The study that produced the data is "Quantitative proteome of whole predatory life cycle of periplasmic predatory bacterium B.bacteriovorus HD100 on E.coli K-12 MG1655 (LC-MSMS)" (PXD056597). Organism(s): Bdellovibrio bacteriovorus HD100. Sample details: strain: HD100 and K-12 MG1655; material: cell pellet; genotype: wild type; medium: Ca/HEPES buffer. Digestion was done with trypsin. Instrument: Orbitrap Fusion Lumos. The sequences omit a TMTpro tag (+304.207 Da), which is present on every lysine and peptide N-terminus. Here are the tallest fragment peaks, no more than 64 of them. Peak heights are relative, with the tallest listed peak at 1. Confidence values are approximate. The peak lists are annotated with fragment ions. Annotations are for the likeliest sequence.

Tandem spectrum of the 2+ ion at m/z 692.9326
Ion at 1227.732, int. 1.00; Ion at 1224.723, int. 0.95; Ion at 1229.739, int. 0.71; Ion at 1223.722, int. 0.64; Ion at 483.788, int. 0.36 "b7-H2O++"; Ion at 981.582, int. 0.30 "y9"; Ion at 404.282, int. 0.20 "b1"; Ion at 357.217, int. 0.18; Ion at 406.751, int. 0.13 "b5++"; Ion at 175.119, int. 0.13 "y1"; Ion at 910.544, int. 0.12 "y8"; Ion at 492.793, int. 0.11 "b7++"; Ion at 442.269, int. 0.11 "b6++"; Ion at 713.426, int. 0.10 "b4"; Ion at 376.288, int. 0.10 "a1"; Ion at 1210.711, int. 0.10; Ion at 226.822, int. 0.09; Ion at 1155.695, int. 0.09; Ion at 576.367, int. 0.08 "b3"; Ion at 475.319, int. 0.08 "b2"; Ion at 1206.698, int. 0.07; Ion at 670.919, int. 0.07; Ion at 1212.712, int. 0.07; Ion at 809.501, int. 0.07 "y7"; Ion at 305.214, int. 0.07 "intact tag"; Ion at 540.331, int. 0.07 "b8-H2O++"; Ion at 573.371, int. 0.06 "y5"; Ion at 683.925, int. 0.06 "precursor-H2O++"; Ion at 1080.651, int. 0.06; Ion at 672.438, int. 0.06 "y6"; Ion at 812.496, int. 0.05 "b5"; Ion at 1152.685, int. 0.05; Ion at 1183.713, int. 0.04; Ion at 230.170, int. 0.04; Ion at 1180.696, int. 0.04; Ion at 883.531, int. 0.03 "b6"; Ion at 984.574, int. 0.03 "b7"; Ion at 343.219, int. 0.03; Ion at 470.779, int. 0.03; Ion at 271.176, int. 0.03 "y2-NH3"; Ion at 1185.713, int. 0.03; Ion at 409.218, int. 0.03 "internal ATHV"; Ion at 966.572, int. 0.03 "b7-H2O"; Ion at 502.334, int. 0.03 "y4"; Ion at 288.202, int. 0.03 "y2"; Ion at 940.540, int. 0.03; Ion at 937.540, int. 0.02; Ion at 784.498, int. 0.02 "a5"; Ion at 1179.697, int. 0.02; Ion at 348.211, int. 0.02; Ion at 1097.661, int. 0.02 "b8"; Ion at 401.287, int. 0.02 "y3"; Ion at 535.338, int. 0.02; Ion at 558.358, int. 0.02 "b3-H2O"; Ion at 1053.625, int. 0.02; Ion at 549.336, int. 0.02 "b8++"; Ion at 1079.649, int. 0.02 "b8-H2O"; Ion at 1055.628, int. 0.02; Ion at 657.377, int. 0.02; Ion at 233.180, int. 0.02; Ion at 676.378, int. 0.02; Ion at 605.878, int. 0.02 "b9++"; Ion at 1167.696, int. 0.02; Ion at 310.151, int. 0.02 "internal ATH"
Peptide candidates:
- VATHVATILR (prob. 0.99)
Elemental formula: C56[13C]7H110N16[15N]2O16; Theoretical neutral mass: 1383.8523 Da; Explained intensity: 37%; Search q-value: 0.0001; Source protein: Large ribosomal subunit protein uL13 (rplM, Q6MQH5); Organism: Bdellovibrio bacteriovorus; Measured neutral mass: 1383.851 Da